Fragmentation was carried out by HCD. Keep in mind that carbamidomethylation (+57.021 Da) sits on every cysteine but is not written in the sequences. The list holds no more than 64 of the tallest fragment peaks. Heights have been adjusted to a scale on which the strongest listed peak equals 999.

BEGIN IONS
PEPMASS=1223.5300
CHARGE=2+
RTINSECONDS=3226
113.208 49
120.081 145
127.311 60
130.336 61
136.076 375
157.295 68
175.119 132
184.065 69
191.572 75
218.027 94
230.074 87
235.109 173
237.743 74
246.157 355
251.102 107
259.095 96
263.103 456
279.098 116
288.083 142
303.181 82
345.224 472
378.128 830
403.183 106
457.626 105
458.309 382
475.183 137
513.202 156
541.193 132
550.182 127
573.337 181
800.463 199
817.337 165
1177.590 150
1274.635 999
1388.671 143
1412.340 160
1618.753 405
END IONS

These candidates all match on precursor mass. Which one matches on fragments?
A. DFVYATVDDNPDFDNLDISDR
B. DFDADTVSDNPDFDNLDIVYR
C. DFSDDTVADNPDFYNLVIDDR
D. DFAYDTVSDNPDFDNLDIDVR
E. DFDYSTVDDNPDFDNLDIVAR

Answer E: DFDYSTVDDNPDFDNLDIVAR. Series b and y, matched ions: 2 for A, 3 for B, 2 for C, 2 for D and 13 for E.

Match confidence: probable, 90%
Matched peaks: 1274.635 y11, 378.128 b3, 345.224 y3, 263.103 b2, 1618.753 y14, 458.309 y4, 136.076 imm(Y), 246.157 y2, 800.463 y7, 573.337 y5, 235.109 a2, 513.202 a4, 1177.590 y10, 120.081 imm(F), 1388.671 y12, 475.183 internal PDFD, 541.193 b4, 175.119 y1, 279.098 internal DY, 251.102 internal YS, 403.183 internal STVD